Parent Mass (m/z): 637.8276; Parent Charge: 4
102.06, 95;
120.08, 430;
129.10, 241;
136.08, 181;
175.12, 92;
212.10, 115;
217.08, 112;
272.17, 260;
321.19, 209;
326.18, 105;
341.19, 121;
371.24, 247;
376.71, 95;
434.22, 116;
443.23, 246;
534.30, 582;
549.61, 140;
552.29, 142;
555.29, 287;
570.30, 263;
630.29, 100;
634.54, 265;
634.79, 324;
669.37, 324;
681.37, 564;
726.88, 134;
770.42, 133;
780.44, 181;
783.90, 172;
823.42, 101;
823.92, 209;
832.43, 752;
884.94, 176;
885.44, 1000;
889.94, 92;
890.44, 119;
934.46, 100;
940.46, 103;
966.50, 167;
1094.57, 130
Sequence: TGRGPTVTDPNTEKQGEVFYVPR 99%
Modifications: none
Explained intensity: 84%
Cleavages seen: 14 of 22
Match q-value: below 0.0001
Order not fixed by the main ion series: T1-T6, T12-K14, G16-E17
Fragment assignments:
102.06, 95 (imm(E));
120.08, 430 (imm(F));
129.10, 241 (?);
136.08, 181 (imm(Y));
175.12, 92 (y(1));
212.10, 115 (internal PN);
217.08, 112 (internal TD);
272.17, 260 (y(2));
321.19, 209 (?);
326.18, 105 (b(7)-H2O++);
341.19, 121 (y(5)++);
371.24, 247 (y(3));
376.71, 95 (b(8)-H2O++);
434.22, 116 (b(9)-H2O++);
443.23, 246 (b(9)++);
534.30, 582 (y(4));
549.61, 140 (?);
552.29, 142 (b(6)-H2O);
555.29, 287 (y(14)+++);
570.30, 263 (b(6));
630.29, 100 (?);
634.54, 265 (?);
634.79, 324 (?);
669.37, 324 (b(7));
681.37, 564 (y(5));
726.88, 134 (y(12)++);
770.42, 133 (b(8));
780.44, 181 (y(6));
783.90, 172 (y(13)++);
823.42, 101 (y(14)-H2O++);
823.92, 209 (y(14)-NH3++);
832.43, 752 (y(14)++);
884.94, 176 (?);
885.44, 1000 (b(9));
889.94, 92 (y(15)++);
890.44, 119 (y(15)++ isotope);
934.46, 100 (b(18)++);
940.46, 103 (y(16)++);
966.50, 167 (y(8));
1094.57, 130 (y(9))

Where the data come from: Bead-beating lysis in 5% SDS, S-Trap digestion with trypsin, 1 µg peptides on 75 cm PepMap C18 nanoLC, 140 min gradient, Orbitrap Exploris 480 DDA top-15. Conditions of this sample: material: tempeh; extract: SDS lysate, S-Trap tryptic peptides. Digestion was done with trypsin. MS/MS on Orbitrap Exploris 480, fragmentation by HCD.